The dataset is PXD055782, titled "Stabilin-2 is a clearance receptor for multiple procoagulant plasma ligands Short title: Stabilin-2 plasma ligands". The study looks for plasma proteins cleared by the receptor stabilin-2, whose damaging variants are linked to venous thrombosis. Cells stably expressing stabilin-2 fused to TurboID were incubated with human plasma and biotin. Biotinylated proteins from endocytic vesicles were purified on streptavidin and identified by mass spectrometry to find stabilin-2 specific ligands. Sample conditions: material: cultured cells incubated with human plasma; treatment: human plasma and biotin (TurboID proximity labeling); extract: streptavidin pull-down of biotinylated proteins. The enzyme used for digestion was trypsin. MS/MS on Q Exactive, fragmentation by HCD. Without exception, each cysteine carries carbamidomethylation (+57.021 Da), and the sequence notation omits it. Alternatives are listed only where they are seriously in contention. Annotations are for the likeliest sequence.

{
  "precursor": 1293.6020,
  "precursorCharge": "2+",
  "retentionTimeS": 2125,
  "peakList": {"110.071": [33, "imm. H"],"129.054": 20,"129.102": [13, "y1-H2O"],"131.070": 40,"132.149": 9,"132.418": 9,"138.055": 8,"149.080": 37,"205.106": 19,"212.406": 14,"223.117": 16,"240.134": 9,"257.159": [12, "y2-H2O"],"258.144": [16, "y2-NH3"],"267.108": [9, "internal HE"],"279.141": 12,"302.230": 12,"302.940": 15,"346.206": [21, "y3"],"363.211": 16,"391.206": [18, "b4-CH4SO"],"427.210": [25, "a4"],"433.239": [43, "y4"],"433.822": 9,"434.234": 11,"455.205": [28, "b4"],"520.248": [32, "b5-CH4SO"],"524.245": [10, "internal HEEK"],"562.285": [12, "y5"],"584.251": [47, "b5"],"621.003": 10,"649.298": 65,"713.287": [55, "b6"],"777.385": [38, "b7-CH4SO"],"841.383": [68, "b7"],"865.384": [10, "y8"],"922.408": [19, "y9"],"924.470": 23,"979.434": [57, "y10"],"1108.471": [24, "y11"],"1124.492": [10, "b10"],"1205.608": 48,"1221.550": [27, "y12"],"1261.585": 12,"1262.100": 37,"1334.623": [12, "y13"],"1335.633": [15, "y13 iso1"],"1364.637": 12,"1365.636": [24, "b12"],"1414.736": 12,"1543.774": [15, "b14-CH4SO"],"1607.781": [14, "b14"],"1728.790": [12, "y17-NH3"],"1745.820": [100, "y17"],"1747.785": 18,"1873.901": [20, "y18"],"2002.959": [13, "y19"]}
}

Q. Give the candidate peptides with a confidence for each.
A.
- GM[Oxidation]LHEEKPGEQILEGGSESESAQK, probability 99%

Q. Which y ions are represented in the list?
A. y3, y4, y5, y8, y9, y10, y11, y12, y13, y17, y18 and y19.

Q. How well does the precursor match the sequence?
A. The theoretical value, m/z 1293.6030, yields a relative error of -0.8 ppm.

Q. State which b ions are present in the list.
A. b4, b5, b6, b7, b10, b12 and b14.

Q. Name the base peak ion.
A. The signal at m/z 1745.820 corresponds to y17, namely the last 17 residues (PGEQILEGGSESESAQK), charge 1+.